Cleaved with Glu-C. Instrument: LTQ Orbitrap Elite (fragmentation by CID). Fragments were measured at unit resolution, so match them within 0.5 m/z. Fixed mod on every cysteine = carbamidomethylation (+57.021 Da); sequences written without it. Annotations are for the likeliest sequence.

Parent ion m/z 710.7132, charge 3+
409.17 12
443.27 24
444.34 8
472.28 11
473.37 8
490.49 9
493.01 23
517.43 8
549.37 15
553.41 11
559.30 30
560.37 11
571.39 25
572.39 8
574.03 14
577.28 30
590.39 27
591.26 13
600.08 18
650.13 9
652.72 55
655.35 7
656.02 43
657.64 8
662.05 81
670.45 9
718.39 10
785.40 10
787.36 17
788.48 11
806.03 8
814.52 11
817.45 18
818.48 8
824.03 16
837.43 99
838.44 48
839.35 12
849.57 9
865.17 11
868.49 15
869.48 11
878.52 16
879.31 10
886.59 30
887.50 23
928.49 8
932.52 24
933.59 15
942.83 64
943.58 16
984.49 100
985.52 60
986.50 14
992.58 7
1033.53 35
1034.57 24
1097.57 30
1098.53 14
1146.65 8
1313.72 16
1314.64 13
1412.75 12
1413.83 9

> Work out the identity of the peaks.
472.28 (b4-H2O); 493.01 (b8²⁺); 517.43 (y9²⁺); 549.37 (b9²⁺); 559.30 (b5-H2O); 560.37 (b5-H2O iso1); 574.03 (y10²⁺); 577.28 (b5); 590.39 (y5); 591.26 (y5 iso1); 600.08 (b10²⁺); 657.64 (b11²⁺); 662.05 (b17³⁺); 718.39 (y6); 814.52 (b14²⁺); 817.45 (y7); 818.48 (y7 iso1); 837.43 (b7); 838.44 (b7 iso1); 868.49 (y15-H2O²⁺); 878.52 (b15²⁺); 932.52 (y8); 933.59 (y8 iso1); 942.83 (b16²⁺); 984.49 (b8); 985.52 (b8 iso1); 1033.53 (y9); 1034.57 (y9 iso1); 1097.57 (b9); 1098.53 (b9 iso1); 1146.65 (y10); 1313.72 (b11); 1314.64 (b11 iso1); 1412.75 (b12); 1413.83 (b12 iso1)

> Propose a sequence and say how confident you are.
- RGYISPYFITDVKSQKVE (prob. 0.99)